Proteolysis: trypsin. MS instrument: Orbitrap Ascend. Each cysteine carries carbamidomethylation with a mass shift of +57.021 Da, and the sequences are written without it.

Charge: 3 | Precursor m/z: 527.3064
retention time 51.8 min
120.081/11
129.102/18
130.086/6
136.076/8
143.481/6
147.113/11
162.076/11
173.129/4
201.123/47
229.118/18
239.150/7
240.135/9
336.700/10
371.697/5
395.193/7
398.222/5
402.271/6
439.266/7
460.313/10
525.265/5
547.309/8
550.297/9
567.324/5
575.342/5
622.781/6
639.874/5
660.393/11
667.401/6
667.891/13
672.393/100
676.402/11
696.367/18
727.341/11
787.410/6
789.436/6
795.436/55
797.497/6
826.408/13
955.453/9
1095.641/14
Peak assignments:
y(1)	147.113
y(4)	460.313
y(5)	575.342
y(6)	672.393
y(6) 2+	336.700
y(10)	1095.641
y(12) 2+	676.402
b(2)	229.118
b(6)	696.367
b(7)	795.436
b(7) 2+	398.222
y(1)-H2O	129.102
y(1)-NH3	130.086
y(12)-H2O 2+	667.401
y(12)-NH3 2+	667.891
a(2)	201.123
int(KPNV)	439.266
Candidates, best first:
  DIQKPNVIPDLSIK (prob. 99%)
Error: -0.5 ppm; Intensity explained: 67%; Cleavages seen: 8 of 13; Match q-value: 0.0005; Neutral mass: 1578.897 Da; Stretches of unproven order: D1-I2, Q3-K4, P5-N6, L11-I13